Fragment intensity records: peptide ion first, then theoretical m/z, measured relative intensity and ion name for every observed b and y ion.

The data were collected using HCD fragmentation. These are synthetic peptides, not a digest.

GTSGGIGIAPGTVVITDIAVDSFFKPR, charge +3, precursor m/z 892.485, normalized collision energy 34
159.0764 102 b2
175.1190 208 y1
246.1084 25 b3
272.1717 633 y2
303.1299 92 b4
360.1514 80 b5
391.2214 106 y6 2+
400.2667 262 y3
448.7349 60 y7 2+
473.2354 219 b6
498.2691 103 y8 2+
530.2569 39 b7
533.7877 141 y9 2+
547.3351 253 y4
590.3297 80 y10 2+
643.3409 93 b8
647.8431 43 y11 2+
694.4035 158 y5
698.3670 100 y12 2+
714.3781 210 b9
781.4355 898 y6
804.4432 65 y14 2+
853.9774 36 y15 2+
868.4523 33 b11
896.4625 705 y7
904.5013 37 y16 2+
969.5000 96 b12
981.5384 580 y18 2+
995.5309 647 y8
1017.0569 67 y19 2+
1066.5680 999 y9
1068.5684 328 b13
1167.6368 114 b14
1179.6521 428 y10
1294.6790 479 y11
1395.7267 925 y12
1496.7955 87 b17
1508.8108 408 y13
1607.8792 246 y14
1609.8795 79 b18
1706.9476 50 y15
1962.0695 41 y18

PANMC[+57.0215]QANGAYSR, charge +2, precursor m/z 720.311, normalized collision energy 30
169.0972 368 b2
175.1190 99 y1
262.1510 173 y2
283.1401 834 b3
414.1806 87 b4
425.2143 111 y3
553.2729 230 y5
667.3158 418 y6
702.2698 57 b6
738.3529 537 y7
866.4115 595 y8
1026.4421 999 y9
1157.4827 394 y10
1271.5255 541 y11
1342.5626 307 y12

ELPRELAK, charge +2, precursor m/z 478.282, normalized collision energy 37
147.1128 985 y1
218.1499 294 y2
357.2189 352 y6 2+
496.2878 156 b4
625.3304 132 b5
713.4304 999 y6
738.4145 236 b6
809.4516 340 b7

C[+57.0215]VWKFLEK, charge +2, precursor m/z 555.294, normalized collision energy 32
147.1128 410 y1
260.1064 504 b2
276.1554 169 y2
389.2395 130 y3
417.7202 7 b6 2+
425.7447 82 y6 2+
446.1856 149 b3
475.2789 73 y7 2+
482.2415 12 b7 2+
536.3079 359 y4
574.2806 48 b4
664.4028 268 y5
721.3490 111 b5
834.4331 116 b6
850.4822 999 y6
949.5505 75 y7
963.4757 87 b7

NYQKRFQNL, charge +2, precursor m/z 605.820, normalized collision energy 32
132.1019 53 y1
246.1448 150 y2
278.1135 306 b2
374.2034 25 y3
403.2376 23 y6 2+
406.1721 170 b3
419.2219 50 b6 2+
467.2669 181 y7 2+
483.2512 145 b7 2+
521.2719 28 y4
540.2727 239 b8 2+
548.7985 418 y8 2+
677.3729 447 y5
690.3682 159 b5
805.4679 739 y6
837.4366 82 b6
933.5265 999 y7
965.4952 195 b7
1079.5381 48 b8
1096.5898 58 y8

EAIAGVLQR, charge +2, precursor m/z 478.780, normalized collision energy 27
175.1190 45 y1
201.0870 274 b2
258.1686 9 y4 2+
286.6794 2 y5 2+
303.1775 63 y2
314.1711 107 b3
322.1979 36 y6 2+
378.7400 37 y7 2+
385.2082 20 b4
416.2616 263 y3
442.2296 5 b5
515.3300 107 y4
541.2980 5 b6
572.3515 875 y5
643.3886 999 y6
756.4727 226 y7
827.5098 17 y8

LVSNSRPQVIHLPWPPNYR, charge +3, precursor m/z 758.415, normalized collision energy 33
175.1190 151 y1
213.1598 117 b2
465.2350 34 y7 2+
491.2774 44 b9 2+
549.2780 79 y4
616.3489 330 b11 2+
646.3307 397 y5
672.8909 31 b12 2+
832.4100 186 y6
882.4792 96 b8
929.4628 999 y7
981.5476 172 b9
1031.0425 149 y17 2+
1042.5469 113 y8
1094.6317 420 b10
1179.6058 35 y9

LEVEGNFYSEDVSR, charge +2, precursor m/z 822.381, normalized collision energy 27
175.1190 52 y1
243.1339 999 b2
262.1510 126 y2
342.2024 228 b3
361.2194 116 y3
471.2449 101 b4
476.2463 131 y4
528.2664 26 b5
587.2622 18 y10 2+
605.2889 105 y5
642.3093 27 b6
651.7835 43 y11 2+
692.3210 583 y6
701.3177 207 y12 2+
765.8390 22 y13 2+
789.3777 75 b7
855.3843 785 y7
952.4411 15 b8
1002.4527 483 y8
1116.4956 244 y9
1173.5171 905 y10
1283.5426 8 b11
1302.5597 699 y11
1401.6281 381 y12
1530.6707 25 y13

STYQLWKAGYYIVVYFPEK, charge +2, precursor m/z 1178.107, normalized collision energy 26
147.1128 60 y1
352.1503 51 b3
373.2082 999 y3
480.2089 199 b4
520.2766 399 y4
593.2930 281 b5
681.3299 52 b11 2+
683.3399 337 y5
737.8719 108 b12 2+
779.3723 165 b6
782.4083 216 y6
787.4061 234 b13 2+
836.9403 130 b14 2+
881.4767 91 y7
881.9638 109 y14 2+
938.5058 89 y15 2+
978.5043 366 b8
994.5608 89 y8
1002.5351 134 y16 2+
1035.5258 105 b9
1084.0668 105 y17 2+
1157.6241 109 y9
1198.5891 130 b10
1320.6875 61 y10
1361.6525 74 b11
1377.7089 485 y11
1448.7460 561 y12
1474.7366 111 b12
1573.8049 91 b13
1576.8409 404 y13
1672.8734 190 b14
1762.9203 267 y14
1835.9366 99 b15
1876.0044 60 y15
1983.0051 169 b16

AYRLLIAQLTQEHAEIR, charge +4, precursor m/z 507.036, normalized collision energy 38
175.1190 302 y1
196.1080 13 b3 2+
235.1077 40 b2
252.6501 39 b4 2+
288.2030 491 y2
309.1921 32 b5 2+
313.1745 162 y5 2+
391.2088 325 b3
417.2456 144 y3
441.7250 36 y7 2+
488.2827 419 y4
492.2489 283 y8 2+
504.2929 348 b4
548.7909 129 y9 2+
572.3478 14 b10 2+
617.3770 999 b5
625.3416 578 y5
648.3387 40 y11 2+
730.4610 407 b6
754.3842 428 y6
801.4981 166 b7
882.4428 246 y7
929.5567 63 b8
983.4905 302 y8
1096.5746 114 y9

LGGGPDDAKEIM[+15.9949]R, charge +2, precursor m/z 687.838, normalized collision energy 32
171.1128 93 b2
175.1190 191 y1
228.1343 61 b3
285.1557 100 b4
322.1544 85 y2
382.2085 35 b5
382.2102 35 y6 2+
435.2384 158 y3
439.7237 40 y7 2+
497.2354 132 b6
497.2371 132 y8 2+
545.7635 519 y9 2+
564.2810 189 y4
574.2742 366 y10 2+
602.7850 648 y11 2+
612.2624 124 b7
631.2957 999 y12 2+
683.2995 27 b8
692.3760 193 y5
763.4131 276 y6
811.3945 40 b9
878.4400 153 y7
940.4371 90 b10
993.4670 83 y8
1053.5211 72 b11
1090.5198 137 y9
1200.5565 37 b12
1204.5626 39 y11
1261.5841 41 y12

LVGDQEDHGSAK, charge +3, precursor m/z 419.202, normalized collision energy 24
147.1128 39 y1
213.1598 107 b2
218.1499 19 y2
250.1348 6 y5 2+
305.1819 13 y3
307.6483 5 y6 2+
362.2034 39 y4
372.1696 4 y7 2+
436.1989 89 y8 2+
493.7123 77 y9 2+
499.2623 46 y5
522.2231 999 y10 2+
571.7573 259 y11 2+
614.2892 62 y6
743.3318 83 y7
871.3904 22 y8
986.4174 7 y9
1043.4388 16 y10

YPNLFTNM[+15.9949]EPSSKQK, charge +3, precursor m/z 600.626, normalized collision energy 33
147.1128 128 y1
261.1234 94 b2
275.1714 56 y2
337.6952 239 y6 2+
403.2664 49 y3
475.7342 34 y8 2+
488.2504 85 b4
490.2984 71 y4
532.7557 34 y9 2+
577.3304 125 y5
583.2795 110 y10 2+
635.3188 93 b5
656.8137 182 y11 2+
674.3832 999 y6
713.3558 76 y12 2+
736.3665 57 b6
770.3772 141 y13 2+
803.4258 102 y7
818.9036 91 y14 2+
850.4094 178 b7
950.4612 32 y8
997.4448 32 b8
1064.5040 34 y9
1126.4874 15 b9
1165.5518 53 y10
1312.6201 22 y11

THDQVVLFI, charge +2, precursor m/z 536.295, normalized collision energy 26
132.1019 297 y1
279.1703 547 y2
340.6718 79 b6 2+
397.2138 147 b7 2+
482.1994 58 b4
581.2678 148 b5
680.3362 619 b6
793.4203 999 b7
940.4887 305 b8